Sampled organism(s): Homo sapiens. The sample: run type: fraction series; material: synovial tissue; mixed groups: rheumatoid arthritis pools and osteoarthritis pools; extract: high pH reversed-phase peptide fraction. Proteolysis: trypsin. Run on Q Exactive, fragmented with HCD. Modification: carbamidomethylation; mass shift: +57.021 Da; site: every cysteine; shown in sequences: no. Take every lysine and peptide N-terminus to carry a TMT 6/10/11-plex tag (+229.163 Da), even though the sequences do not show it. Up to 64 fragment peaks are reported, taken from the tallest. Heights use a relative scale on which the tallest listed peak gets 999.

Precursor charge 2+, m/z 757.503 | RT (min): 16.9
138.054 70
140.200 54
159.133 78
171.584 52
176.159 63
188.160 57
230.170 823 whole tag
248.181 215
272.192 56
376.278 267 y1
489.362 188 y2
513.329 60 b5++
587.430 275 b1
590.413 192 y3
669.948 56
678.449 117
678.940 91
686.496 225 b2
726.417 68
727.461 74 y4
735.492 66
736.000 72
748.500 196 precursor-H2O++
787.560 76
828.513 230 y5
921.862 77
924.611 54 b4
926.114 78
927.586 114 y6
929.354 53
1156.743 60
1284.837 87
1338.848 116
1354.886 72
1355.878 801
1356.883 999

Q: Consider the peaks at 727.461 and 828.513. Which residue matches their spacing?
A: Observed 101.052, residue mass 101.048, matched to threonine (T).

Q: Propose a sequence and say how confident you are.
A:
1. KVTHTLK (confidence 99%)

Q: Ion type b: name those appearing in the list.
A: b1, b2, b4 and b5.

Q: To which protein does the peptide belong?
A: Stromelysin-1 (MMP3, P08254), residues 464 to 470.

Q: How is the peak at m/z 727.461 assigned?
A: The peak at m/z 727.461 is assigned to y4, which represents the last 4 residues (HTLK), charge 1+.